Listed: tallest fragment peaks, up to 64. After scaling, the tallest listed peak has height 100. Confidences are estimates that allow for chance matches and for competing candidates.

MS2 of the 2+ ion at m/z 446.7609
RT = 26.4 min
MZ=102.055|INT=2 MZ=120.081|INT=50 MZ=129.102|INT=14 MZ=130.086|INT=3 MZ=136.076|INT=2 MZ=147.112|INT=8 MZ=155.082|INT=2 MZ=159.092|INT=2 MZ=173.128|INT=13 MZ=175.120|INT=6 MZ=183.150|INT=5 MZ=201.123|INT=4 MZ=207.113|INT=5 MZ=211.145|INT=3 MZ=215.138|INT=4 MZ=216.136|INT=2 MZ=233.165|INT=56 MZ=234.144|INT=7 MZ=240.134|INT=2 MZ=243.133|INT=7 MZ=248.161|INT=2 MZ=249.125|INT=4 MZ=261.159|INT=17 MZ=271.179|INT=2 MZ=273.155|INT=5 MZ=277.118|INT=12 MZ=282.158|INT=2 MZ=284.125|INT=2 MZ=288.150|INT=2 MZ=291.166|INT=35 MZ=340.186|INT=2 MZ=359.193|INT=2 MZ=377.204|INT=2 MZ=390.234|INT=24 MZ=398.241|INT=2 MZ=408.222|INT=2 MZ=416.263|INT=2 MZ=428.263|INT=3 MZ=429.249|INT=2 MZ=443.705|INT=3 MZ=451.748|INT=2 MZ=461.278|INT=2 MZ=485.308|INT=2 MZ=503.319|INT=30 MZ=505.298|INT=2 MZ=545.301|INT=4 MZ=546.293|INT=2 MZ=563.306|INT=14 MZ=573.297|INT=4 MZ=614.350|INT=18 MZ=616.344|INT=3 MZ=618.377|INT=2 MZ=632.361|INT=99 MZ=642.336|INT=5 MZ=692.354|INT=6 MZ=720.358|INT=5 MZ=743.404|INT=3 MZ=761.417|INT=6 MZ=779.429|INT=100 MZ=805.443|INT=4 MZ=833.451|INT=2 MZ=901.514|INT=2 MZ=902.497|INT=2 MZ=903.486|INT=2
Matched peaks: 147.112: y(1) +K; 234.144: y(2) +S; 291.166: y(3) +G; 390.234: y(4) +V; 503.319: y(5) +L; 632.361: y(6) +E; 779.429: y(7) +F; 261.159: b(2) +IF; 129.102: y(1)-H2O; 130.086: y(1)-NH3; 216.136: y(2)-H2O; 273.155: y(3)-H2O; 485.308: y(5)-H2O; 614.350: y(6)-H2O; 761.417: y(7)-H2O; 233.165: a(2); 215.138: internal-EL-CO; 243.133: internal-EL; 249.125: internal-FE-CO; 277.118: internal-FE; 102.055: imm. E; 120.081: imm. F
Sequences that fit:
#1 IFELVGSK - 99%
Mods: none
Elemental formula: C42H69N9O12
Theoretical neutral mass: 891.5066 Da
Precursor error: +0.8 ppm
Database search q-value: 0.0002
Protein match: Nitroreductase (Amuc_1440, B2UKY9)
Residues: 120-127
Observed mass: 891.507 Da
Stretches of unproven order: none

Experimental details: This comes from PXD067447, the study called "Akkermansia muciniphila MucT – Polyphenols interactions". The sample comes from Akkermansia muciniphila ATCC BAA-835. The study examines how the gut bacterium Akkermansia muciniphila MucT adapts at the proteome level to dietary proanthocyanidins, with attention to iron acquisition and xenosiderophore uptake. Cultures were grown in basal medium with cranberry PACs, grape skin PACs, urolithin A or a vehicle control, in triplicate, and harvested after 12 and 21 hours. The sample: strain: MucT (ATCC BAA-835); material: cells; medium: basal medium; treatment: vehicle control; time: 21 h. Digested with trypsin. Instrument used: Orbitrap Exploris 480. Fragmentation used: HCD.